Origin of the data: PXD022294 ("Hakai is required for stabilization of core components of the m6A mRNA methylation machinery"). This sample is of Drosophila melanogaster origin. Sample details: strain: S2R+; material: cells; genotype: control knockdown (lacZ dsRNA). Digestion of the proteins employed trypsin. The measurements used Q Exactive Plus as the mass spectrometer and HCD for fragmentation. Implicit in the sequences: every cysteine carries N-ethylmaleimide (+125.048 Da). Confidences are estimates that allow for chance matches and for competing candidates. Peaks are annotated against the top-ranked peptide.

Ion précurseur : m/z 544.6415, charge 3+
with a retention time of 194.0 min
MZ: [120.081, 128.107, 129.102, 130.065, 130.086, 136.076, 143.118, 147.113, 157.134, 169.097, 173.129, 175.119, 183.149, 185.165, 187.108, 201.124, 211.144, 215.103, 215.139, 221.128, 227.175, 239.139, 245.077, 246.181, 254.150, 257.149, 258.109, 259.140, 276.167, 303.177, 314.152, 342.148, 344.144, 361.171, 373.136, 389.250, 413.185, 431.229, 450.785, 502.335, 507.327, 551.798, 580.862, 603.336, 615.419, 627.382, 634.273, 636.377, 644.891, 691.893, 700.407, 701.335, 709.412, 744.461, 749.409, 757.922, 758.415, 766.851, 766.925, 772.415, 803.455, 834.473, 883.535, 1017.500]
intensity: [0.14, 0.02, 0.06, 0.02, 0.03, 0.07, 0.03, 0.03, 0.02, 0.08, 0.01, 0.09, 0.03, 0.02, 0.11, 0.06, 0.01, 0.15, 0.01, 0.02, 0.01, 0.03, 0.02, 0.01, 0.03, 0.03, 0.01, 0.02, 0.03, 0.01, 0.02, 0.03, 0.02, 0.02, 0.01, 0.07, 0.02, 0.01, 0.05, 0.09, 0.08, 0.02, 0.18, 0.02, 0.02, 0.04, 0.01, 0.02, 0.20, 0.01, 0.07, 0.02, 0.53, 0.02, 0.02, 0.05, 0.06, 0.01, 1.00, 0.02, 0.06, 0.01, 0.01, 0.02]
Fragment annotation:
175.119,y1 +R
276.167,y2 +T
389.250,y3 +I
502.335,y4 +L
615.419,y5 +L
744.461,y6 +E
450.785,y7++ +R
507.327,y8++ +L
580.862,y9++ +F
644.891,y10++ +Q
709.412,y11++ +E
766.925,y12++ +D
215.103,b2 +VD
344.144,b3 +E
1017.500,b8
259.140,y2-NH3
883.535,y7-NH3
636.377,y10-NH3++
700.407,y11-H2O++
757.922,y12-H2O++
758.415,y12-NH3++
187.108,a2
215.139,int. IT
227.175,int. LL
245.077,int. DE
258.109,int. EQ
373.136,int. DEQ
120.081,F immonium
Possible sequences:
1. VDEQFLRELLITR | 99%
Modified residues: none
Error: -1.0 ppm
Share of listed intensity explained: 77%
Bonds covered: 12 of 12
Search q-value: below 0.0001
Source protein: RNA helicase aquarius (salsa, Q7KSN8)
Residues: 413-425
Neutral mass: 1630.903 Da
Residues whose order the peaks leave open: none